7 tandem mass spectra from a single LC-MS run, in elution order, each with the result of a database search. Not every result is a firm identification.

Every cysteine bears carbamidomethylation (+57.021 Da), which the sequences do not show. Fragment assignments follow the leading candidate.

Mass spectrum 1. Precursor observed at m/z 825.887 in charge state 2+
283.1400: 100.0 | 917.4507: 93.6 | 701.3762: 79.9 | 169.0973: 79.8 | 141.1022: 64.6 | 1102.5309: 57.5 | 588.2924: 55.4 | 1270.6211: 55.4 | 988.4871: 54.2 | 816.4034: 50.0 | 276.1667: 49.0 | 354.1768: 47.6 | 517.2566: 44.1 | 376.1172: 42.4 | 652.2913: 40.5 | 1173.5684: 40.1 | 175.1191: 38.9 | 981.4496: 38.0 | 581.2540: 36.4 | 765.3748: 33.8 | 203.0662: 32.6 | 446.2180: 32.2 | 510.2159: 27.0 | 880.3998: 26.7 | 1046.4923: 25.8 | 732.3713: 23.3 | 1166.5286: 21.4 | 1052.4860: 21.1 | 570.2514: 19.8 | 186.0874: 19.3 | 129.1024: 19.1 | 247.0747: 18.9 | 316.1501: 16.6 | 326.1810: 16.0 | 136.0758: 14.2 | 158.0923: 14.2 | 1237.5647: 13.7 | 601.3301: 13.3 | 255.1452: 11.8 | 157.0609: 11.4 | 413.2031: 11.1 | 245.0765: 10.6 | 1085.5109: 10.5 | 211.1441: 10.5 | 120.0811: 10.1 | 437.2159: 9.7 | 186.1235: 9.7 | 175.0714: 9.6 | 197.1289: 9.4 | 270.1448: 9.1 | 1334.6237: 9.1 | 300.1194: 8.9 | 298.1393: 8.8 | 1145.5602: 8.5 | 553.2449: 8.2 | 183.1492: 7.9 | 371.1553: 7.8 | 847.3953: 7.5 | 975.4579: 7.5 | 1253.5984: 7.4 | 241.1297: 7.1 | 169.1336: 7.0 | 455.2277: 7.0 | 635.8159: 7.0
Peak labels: {"175.12": "y1 +R", "510.22": "y4 +GMM(ox)", "581.25": "y5 +A", "652.29": "y6 +A", "765.37": "y7 +L", "880.40": "y8 +D", "981.45": "y9 +T", "1052.49": "y10 +A", "1166.53": "y11 +N", "1237.56": "y12 +A", "1334.62": "y13 +P", "203.07": "b2 +SD", "316.15": "b3 +L", "413.20": "b4 +P", "158.09": "y1-NH3", "446.22": "y4-CH4SO", "517.26": "y5-CH4SO", "588.29": "y6-CH4SO", "701.38": "y7-CH4SO", "816.40": "y8-CH4SO", "917.45": "y9-CH4SO", "988.49": "y10-CH4SO", "1102.53": "y11-CH4SO", "1173.57": "y12-CH4SO", "1270.62": "y13-CH4SO", "298.14": "b3-H2O", "175.07": "a2", "283.14": "internal-PAN", "354.18": "internal-PANA", "455.23": "internal-PANAT", "570.25": "internal-PANATD"}
Proposed sequence: SDLPANATDLAAGMM(ox)R picked at isotope +1
Posterior probability: 0.50
Could also be: SDLPANATDLAAGM(ox)MR picked at isotope +1, probability 0.50
Localization is not certain.

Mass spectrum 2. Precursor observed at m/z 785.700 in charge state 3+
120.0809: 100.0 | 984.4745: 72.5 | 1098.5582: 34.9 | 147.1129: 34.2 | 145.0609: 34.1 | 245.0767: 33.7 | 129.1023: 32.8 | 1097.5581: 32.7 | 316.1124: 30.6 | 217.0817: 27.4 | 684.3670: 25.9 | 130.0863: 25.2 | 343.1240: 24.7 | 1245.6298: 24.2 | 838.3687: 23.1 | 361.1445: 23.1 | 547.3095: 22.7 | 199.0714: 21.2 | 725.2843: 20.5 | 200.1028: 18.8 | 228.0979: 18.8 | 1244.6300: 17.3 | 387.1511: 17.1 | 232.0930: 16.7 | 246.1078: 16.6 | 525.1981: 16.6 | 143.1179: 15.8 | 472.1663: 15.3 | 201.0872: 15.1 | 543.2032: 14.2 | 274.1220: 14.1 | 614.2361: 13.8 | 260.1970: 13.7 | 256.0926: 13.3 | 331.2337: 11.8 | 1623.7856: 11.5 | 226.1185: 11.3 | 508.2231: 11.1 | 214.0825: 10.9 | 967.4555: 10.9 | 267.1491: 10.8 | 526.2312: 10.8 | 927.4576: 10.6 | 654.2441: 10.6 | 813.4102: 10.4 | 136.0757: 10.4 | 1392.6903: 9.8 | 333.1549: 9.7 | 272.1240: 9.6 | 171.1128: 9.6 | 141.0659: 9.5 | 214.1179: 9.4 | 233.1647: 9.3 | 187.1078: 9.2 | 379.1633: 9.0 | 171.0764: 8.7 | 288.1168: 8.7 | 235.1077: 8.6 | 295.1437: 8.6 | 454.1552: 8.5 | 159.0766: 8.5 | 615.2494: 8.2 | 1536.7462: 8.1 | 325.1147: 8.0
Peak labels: {"147.11": "y1 +K", "260.20": "y2 +L", "331.23": "y3 +A", "547.31": "y5 +SE", "684.37": "y6 +H", "813.41": "y7 +E", "927.46": "y8 +N", "984.47": "y9 +G", "1097.56": "y10 +I", "1244.63": "y11 +F", "145.06": "b2 +SG", "246.11": "b3 +T", "129.10": "y1-H2O", "130.09": "y1-NH3", "967.46": "y9-NH3", "228.10": "b3-H2O", "343.12": "b4-H2O", "472.17": "b5-H2O", "543.20": "b6-H2O", "614.24": "b7-H2O", "141.07": "internal-GT-H2O", "143.12": "internal-AV-CO", "159.08": "internal-GT", "171.11": "internal-AV", "187.11": "internal-VS", "199.07": "internal-TD-H2O", "201.09": "internal-EA", "214.08": "internal-SGS-H2O", "217.08": "internal-TD", "232.09": "internal-SGS", "235.11": "internal-SF", "245.08": "internal-DE", "267.15": "internal-FF-CO", "272.12": "internal-EAA", "288.12": "internal-SEA", "295.14": "internal-FF", "316.11": "internal-DEA", "379.16": "internal-SGSF", "387.15": "internal-DEAA", "120.08": "immonium F", "1098.56": "y10 isotope", "1245.63": "y11 isotope"}
Proposed sequence: SGTDEAAVSGSFFIGNEHSEALK picked at isotope +2
Posterior probability: 0.90
Could also be: -
Bond coverage: 12 of 22

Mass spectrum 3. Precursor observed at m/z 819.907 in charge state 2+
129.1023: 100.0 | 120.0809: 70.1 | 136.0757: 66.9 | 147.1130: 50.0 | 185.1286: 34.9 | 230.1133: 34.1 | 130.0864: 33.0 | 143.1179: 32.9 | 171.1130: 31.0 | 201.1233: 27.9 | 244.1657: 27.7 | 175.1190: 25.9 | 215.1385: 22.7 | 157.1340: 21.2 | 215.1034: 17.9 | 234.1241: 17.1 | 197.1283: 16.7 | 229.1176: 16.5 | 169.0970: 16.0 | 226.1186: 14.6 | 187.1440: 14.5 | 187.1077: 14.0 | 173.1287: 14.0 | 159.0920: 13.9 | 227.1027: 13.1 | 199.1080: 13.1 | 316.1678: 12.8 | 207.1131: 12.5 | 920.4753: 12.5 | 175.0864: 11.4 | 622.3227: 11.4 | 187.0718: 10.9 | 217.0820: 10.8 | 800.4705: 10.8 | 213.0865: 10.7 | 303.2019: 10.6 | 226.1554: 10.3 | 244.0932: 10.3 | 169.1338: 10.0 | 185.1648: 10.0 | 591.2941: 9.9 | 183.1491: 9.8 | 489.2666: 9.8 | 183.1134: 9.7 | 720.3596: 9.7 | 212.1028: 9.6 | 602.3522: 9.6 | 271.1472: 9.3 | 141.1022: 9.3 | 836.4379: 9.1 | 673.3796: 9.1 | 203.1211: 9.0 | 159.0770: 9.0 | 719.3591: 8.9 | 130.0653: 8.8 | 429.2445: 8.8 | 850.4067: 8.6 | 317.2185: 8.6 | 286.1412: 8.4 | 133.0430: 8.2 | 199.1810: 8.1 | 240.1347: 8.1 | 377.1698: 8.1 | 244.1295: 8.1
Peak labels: {"147.11": "y1 +K", "377.17": "y3 +DD", "591.29": "y5 +TI", "719.36": "y7 +AG", "185.13": "b2 +AL", "316.17": "b3 +M", "129.10": "y1-H2O", "130.09": "y1-NH3", "244.13": "y2-H2O", "157.13": "a2", "720.36": "y7 isotope"}
Proposed sequence: ALMVGMVTDAGTIDDK picked at isotope +2
Posterior probability: 0.60
Could also be: -

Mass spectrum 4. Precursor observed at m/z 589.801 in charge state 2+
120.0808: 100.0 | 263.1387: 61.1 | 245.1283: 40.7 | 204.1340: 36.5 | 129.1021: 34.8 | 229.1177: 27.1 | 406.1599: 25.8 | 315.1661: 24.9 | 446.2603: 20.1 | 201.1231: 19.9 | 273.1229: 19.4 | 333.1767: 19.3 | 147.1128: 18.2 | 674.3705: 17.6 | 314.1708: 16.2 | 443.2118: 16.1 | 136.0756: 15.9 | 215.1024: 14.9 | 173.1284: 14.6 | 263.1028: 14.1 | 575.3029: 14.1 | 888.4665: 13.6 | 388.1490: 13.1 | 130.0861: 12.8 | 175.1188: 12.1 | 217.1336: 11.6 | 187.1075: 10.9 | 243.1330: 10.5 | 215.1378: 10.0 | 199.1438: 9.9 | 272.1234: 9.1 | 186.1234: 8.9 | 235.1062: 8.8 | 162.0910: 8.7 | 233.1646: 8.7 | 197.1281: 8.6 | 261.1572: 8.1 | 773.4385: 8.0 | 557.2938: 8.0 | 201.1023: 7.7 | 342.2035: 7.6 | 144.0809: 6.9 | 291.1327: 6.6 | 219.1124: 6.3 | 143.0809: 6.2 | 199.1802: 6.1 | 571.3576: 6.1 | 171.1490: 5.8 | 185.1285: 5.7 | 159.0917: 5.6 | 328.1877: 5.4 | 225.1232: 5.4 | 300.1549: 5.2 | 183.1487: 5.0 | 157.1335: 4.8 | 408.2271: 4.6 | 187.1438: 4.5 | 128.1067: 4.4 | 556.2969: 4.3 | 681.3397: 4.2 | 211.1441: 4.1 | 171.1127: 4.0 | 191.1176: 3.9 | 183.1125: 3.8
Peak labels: {"147.11": "y1 +K", "204.13": "y2 +G", "333.18": "y3 +E", "446.26": "y4 +L", "575.30": "y5 +E", "674.37": "y6 +V", "773.44": "y7 +V", "888.47": "y8 +D", "291.13": "b2 +(ac)-TF", "406.16": "b3 +D", "129.10": "y1-H2O", "130.09": "y1-NH3", "186.12": "y2-H2O", "187.11": "y2-NH3", "315.17": "y3-H2O", "557.29": "y5-H2O", "273.12": "b2-H2O", "388.15": "b3-H2O", "263.14": "a2", "171.15": "internal-VV-CO", "199.14": "internal-VV", "201.12": "internal-VE-CO", "215.10": "internal-DV", "215.14": "internal-EL-CO", "225.12": "internal-EL-H2O", "229.12": "internal-VE", "235.11": "internal-FD-CO", "243.13": "internal-EL", "263.10": "internal-FD", "300.15": "internal-LEG", "314.17": "internal-DVV", "328.19": "internal-VVE", "342.20": "internal-VEL", "443.21": "internal-DVVE", "120.08": "immonium F"}
Proposed sequence: (ac)-TFDVVELEGK
Posterior probability: 0.85
Could also be: -
Bond coverage: 8 of 9

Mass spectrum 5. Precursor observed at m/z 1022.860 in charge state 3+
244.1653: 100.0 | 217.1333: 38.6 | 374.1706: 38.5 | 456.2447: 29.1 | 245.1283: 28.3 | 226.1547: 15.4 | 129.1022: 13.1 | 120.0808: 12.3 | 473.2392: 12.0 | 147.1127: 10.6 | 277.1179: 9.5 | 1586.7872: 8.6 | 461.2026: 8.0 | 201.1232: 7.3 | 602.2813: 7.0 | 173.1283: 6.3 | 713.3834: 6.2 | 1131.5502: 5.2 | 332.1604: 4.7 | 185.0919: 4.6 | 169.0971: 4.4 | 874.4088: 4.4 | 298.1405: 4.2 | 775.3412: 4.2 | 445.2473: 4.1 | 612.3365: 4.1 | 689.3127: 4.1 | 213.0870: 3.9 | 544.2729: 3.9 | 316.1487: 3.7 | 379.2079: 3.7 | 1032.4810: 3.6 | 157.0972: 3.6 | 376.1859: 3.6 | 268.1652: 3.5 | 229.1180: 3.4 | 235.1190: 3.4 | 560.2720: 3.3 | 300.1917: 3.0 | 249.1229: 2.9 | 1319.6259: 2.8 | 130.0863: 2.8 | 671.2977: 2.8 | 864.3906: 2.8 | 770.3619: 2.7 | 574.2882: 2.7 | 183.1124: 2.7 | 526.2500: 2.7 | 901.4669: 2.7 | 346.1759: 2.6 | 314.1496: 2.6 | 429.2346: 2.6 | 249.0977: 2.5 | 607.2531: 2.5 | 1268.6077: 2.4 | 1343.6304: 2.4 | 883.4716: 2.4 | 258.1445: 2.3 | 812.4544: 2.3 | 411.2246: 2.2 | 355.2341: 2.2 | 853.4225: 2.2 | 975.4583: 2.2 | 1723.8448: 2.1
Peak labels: {"147.11": "y1 +K", "244.17": "y2 +P", "456.24": "y4 +PD", "612.34": "y6 +GV", "713.38": "y7 +T", "812.45": "y8 +V", "1319.63": "y12", "1586.79": "y15 +PAV", "1723.84": "y16 +H", "201.12": "b2 +IS", "445.25": "b4 +PF", "574.29": "b5 +E", "129.10": "y1-H2O", "130.09": "y1-NH3", "226.15": "y2-H2O", "853.42": "y16-H2O^2+", "183.11": "b2-H2O", "173.13": "a2", "157.10": "internal-GV", "169.10": "internal-PA", "185.09": "internal-SP", "213.09": "internal-PD", "217.13": "internal-PF-CO", "229.12": "internal-EV", "235.12": "internal-HP", "245.13": "internal-PF", "249.12": "internal-FE-CO", "258.14": "internal-VTG", "268.17": "internal-PAV", "277.12": "internal-FE", "298.14": "internal-VES-H2O", "300.19": "internal-SVL", "314.15": "internal-SPF-H2O", "316.15": "internal-VES", "332.16": "internal-SPF", "355.23": "internal-LLQ", "374.17": "internal-PFE", "376.19": "internal-FEV", "379.21": "internal-LQH", "429.23": "internal-ESVL", "461.20": "internal-SPFE", "473.24": "internal-PFEV", "544.27": "internal-PAVFE", "602.28": "internal-PFEVE", "689.31": "internal-PFEVES", "120.08": "immonium F"}
Proposed sequence: ISPFEVESVLLQHPAVFECAVTGVPDPK picked at isotope +1
Posterior probability: 0.90
Could also be: -
Bond coverage: 12 of 27

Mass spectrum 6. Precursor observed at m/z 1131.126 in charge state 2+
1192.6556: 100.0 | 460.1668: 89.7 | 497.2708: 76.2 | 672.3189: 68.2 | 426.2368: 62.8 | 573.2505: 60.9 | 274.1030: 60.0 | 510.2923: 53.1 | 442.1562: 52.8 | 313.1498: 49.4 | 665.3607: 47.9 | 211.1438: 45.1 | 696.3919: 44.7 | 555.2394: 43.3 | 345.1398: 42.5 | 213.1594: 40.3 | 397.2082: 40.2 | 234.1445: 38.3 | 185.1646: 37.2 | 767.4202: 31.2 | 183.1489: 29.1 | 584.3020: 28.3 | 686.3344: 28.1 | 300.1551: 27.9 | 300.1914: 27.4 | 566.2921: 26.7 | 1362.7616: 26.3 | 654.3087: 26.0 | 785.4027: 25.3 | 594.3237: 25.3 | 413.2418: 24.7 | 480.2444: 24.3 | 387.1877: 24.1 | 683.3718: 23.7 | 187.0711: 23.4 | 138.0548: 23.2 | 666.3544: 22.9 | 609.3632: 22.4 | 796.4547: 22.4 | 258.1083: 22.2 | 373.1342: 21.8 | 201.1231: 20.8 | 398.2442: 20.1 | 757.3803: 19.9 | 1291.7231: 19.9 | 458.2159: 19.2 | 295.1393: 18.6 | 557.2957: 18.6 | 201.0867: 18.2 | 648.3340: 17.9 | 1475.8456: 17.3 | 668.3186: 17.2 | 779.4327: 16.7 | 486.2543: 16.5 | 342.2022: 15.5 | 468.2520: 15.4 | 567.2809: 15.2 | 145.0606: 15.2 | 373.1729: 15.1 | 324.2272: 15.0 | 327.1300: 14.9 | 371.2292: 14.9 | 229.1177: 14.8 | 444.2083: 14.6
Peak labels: {"234.14": "y2 +SK", "397.21": "y3 +Y", "510.29": "y4 +L", "609.36": "y5 +V", "696.39": "y6 +S", "1192.66": "y11", "1291.72": "y12 +V", "1362.76": "y13 +A", "1475.85": "y14 +I", "213.16": "b2 +VL", "300.19": "b3 +S", "486.25": "b5 +GE", "557.30": "b6 +A", "672.32": "b7 +D", "785.40": "b8 +I", "654.31": "b7-H2O", "185.16": "a2", "258.11": "internal-GEA", "274.10": "internal-SGE", "295.14": "internal-PTN-H2O", "300.16": "internal-ADI", "313.15": "internal-PTN", "342.20": "internal-DII", "345.14": "internal-SGEA", "371.23": "internal-LASV", "373.13": "internal-GEAD", "387.19": "internal-LSGE", "413.24": "internal-ADII", "426.24": "internal-PTNL", "497.27": "internal-PTNLA", "584.30": "internal-PTNLAS"}
Proposed sequence: VLSGEADIIAVPTNLASVLYSK picked at isotope +1
Posterior probability: 0.99
Could also be: -
Bond coverage: 14 of 21

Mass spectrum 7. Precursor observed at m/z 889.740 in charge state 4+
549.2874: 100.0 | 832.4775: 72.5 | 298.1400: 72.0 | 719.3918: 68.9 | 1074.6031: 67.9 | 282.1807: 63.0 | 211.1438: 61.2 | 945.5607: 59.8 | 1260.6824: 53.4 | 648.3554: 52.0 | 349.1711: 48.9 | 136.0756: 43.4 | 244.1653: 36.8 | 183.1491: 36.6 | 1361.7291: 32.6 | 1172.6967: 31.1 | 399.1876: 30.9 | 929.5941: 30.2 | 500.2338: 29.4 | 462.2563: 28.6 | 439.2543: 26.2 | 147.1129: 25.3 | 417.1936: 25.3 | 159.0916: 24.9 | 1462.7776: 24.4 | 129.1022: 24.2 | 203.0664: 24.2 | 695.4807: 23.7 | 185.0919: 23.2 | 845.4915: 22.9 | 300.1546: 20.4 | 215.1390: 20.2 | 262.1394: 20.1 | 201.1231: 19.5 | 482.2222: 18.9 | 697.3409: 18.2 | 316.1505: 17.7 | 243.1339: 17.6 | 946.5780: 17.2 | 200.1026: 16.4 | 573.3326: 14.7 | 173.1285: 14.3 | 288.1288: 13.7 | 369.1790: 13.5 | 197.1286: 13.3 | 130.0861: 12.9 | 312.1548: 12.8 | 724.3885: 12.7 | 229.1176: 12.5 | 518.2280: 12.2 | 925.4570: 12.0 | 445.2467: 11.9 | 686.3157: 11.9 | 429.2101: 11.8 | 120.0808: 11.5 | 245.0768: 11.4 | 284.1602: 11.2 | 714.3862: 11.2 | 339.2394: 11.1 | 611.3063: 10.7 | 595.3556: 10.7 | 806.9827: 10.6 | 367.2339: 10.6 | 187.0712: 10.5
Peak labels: {"147.11": "y1 +K", "244.17": "y2 +P", "695.48": "y6", "929.59": "y8 +PH", "806.98": "y15^2+", "187.07": "b2 +EG", "300.15": "b3 +L", "129.10": "y1-H2O", "130.09": "y1-NH3", "339.24": "y3-H2O", "611.31": "b6-H2O", "724.39": "b7-H2O", "136.08": "immonium Y"}
Proposed sequence: EGLLESIPLLDEEVEYLAQIQGSVPHPLKLPK picked at isotope +1
Posterior probability: 0.90
Could also be: -
Bond coverage: 7 of 31

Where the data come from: This sample is of Treponema denticola ATCC 35405 origin. Conditions of this sample: strain: ATCC 35405. Enzyme used for proteolysis: trypsin. Data acquired on Q Exactive.